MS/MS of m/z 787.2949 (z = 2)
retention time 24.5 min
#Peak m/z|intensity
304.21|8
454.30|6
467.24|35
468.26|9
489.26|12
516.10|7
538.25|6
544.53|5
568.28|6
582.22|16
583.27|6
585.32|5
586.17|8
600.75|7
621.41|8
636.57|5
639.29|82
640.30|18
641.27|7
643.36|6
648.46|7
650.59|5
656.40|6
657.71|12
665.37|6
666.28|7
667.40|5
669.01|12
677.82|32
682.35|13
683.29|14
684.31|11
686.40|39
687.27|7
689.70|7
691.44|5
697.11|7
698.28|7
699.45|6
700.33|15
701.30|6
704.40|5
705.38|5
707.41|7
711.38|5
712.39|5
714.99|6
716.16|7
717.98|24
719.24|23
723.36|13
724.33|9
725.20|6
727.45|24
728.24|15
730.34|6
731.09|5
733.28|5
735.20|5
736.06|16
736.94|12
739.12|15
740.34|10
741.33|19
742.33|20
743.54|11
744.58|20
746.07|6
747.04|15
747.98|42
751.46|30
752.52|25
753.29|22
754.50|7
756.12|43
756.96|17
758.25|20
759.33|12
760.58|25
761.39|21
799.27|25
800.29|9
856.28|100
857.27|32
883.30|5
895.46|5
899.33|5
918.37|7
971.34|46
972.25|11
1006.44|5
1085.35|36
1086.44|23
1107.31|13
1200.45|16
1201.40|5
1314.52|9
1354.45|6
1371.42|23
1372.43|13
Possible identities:
- TTGNDNDGC[Carbamidomethyl]GDYER, probability 0.99
Modified residues: carbamidomethylation on C9
Formula: C59H88N20O29S
Theoretical neutral mass: 1572.5747 Da
Matched intensity: 44%
Backbone bonds with an ion: 11 of 13
Observed mass: 1572.575 Da
Residues the ladder does not order: E13-R14
Annotation:
- 304.21: y2
- 467.24: y3
- 582.22: y4
- 639.29: y5
- 799.27: y6
- 856.28: y7
- 971.34: y8
- 1085.35: y9
- 1200.45: y10
- 600.75: y10^2+
- 1314.52: y11
- 657.71: y11^2+
- 1371.42: y12
- 686.40: y12^2+
- 489.26: b5
- 1107.31: b11
- 1354.45: y12-17
- 585.32: b6-18
- 586.17: b6-17
- 758.25: b8-17
- 468.26: y3 isotope
- 583.27: y4 isotope
- 640.30: y5 isotope
- 759.33: b8-17 isotope
- 800.29: y6 isotope
- 857.27: y7 isotope
- 972.25: y8 isotope
- 1086.44: y9 isotope
- 1201.40: y10 isotope
- 1372.43: y12 isotope

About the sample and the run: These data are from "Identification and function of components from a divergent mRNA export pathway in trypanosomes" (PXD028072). Organism(s): Trypanosoma cruzi Dm28c. The sample: strain: Dm28c; treatment: pull-down bait TcSub2. Digestion was done with trypsin. Instrument = LTQ Orbitrap XL ETD. MS2 resolution: low (0.5 m/z tolerance).